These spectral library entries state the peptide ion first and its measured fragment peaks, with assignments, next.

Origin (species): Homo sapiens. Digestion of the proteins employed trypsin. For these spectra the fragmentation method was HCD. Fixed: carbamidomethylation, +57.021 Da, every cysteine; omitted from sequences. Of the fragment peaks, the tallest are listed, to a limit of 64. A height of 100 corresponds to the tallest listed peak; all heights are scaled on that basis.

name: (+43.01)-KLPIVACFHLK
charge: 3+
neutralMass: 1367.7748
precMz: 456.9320
peak_mz: [110.072, 111.045, 120.081, 129.102, 130.087, 131.070, 133.043, 133.086, 136.076, 147.113, 151.097, 155.070, 155.082, 177.112, 183.149, 195.123, 197.165, 207.112, 211.144, 224.176, 228.159, 229.144, 239.150, 240.170, 243.124, 251.152, 260.197, 267.183, 268.166, 275.201, 285.134, 285.193, 292.228, 310.213, 324.229, 352.680, 360.264, 365.219, 382.247, 397.256, 398.218, 407.302, 438.278, 445.164, 450.308, 452.322, 478.302, 495.329, 516.206, 542.803, 544.321, 558.252, 568.768, 577.374, 601.292, 615.270, 629.289, 650.301, 704.358, 728.354, 775.392, 874.460, 987.553, 988.535]
i: [27.3, 14.2, 27.0, 71.0, 16.3, 5.8, 15.3, 89.0, 30.9, 20.8, 12.3, 19.2, 19.5, 25.4, 63.6, 12.4, 14.4, 19.4, 46.2, 15.5, 73.3, 38.6, 12.7, 30.3, 11.8, 19.5, 18.9, 15.2, 15.0, 9.5, 16.9, 13.9, 35.4, 15.2, 9.5, 10.7, 63.3, 12.6, 14.9, 20.8, 8.0, 11.4, 100.0, 16.0, 12.2, 19.0, 25.4, 39.6, 18.9, 25.3, 25.2, 5.7, 44.9, 11.2, 9.2, 9.0, 16.5, 11.8, 45.0, 11.2, 88.6, 64.0, 17.0, 5.7]
ann: ["H immonium", null, "F immonium", "y1-H2O", "y1-NH3", null, "C(cam) immonium", null, null, "y1", null, null, null, null, null, null, null, null, null, null, null, null, null, null, null, null, "y2", "b2-H2O", "b2-NH3", null, null, "b2", null, "int(PIV)", "int(LPI)", "y5 2+", null, "b3-NH3", "b3", "y3", "int(FHL)", null, null, "int(CFH)", null, null, "b4-NH3", "b4", "int(ACFH)", "y9 2+", "y4", "int(CFHL)", null, "b5-NH3", null, null, null, null, "y5", null, "y6", "y7", "y8", null]
Confidence in the match: 99%